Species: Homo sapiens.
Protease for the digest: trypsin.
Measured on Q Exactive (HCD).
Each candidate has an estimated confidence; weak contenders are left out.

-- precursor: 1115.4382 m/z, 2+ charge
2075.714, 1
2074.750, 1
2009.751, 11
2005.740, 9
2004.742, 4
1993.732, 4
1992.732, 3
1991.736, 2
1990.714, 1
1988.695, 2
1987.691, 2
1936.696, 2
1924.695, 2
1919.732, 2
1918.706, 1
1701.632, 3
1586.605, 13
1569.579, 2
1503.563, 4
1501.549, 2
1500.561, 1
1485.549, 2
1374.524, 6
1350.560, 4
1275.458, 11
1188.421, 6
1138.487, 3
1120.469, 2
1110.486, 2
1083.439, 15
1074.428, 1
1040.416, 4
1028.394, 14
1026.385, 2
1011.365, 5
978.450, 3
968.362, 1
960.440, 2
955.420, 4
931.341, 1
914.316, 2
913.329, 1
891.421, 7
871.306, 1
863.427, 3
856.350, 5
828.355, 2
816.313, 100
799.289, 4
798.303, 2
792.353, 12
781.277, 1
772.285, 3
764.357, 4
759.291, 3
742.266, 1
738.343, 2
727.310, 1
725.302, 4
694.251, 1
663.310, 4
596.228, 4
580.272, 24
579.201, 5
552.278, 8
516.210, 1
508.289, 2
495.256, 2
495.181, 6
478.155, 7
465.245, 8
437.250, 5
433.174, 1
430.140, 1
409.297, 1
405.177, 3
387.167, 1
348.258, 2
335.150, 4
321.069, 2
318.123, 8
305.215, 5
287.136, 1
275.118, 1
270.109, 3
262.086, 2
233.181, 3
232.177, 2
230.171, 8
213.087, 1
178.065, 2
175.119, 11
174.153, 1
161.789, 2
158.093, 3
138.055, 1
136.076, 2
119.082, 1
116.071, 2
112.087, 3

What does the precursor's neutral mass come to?
2228.862 Da [(m/z − 1.00728) × 2].

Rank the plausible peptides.
(+304.21)-C(+57.02)DM(+15.99)EVSC(+57.02)PDGYTC(+57.02)C(+57.02)R, probability 99%

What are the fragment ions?
175.119 y1, 335.150 y2, 495.181 y3, 596.228 y4, 759.291 y5, 816.313 y6, 931.341 y7, 1028.394 y8, 1188.421 y9, 1275.458 y10, 1374.524 y11, 1503.563 y12, 465.245 b1, 580.272 b2, 727.310 b3, 856.350 b4, 955.420 b5, 158.093 y1-NH3, 318.123 y2-NH3, 478.155 y3-NH3, 579.201 y4-NH3, 742.266 y5-NH3, 798.303 y6-H2O, 799.289 y6-NH3, 913.329 y7-H2O, 914.316 y7-NH3, 1011.365 y8-NH3, 1485.549 y12-H2O, 1586.605 y13-CH4SO, 1701.632 y14-CH4SO, 663.310 b3-CH4SO, 792.353 b4-CH4SO, 891.421 b5-CH4SO, 978.450 b6-CH4SO, 1138.487 b7-CH4SO, 1350.560 b9-CH4SO, 437.250 a1, 552.278 a2, 828.355 a4, 1083.439 p-CH4SO 2+, 213.087 PD internal, 262.086 TC(+57.02) internal, 270.109 PDG internal, 321.069 C(+57.02)C(+57.02) internal, 430.140 C(+57.02)PDG internal, 433.174 PDGY internal, 694.251 PDGYTC(+57.02) internal, 112.087 imm. R-NH3, 136.076 imm. Y, 305.215 tag ion

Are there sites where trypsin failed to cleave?
There are none.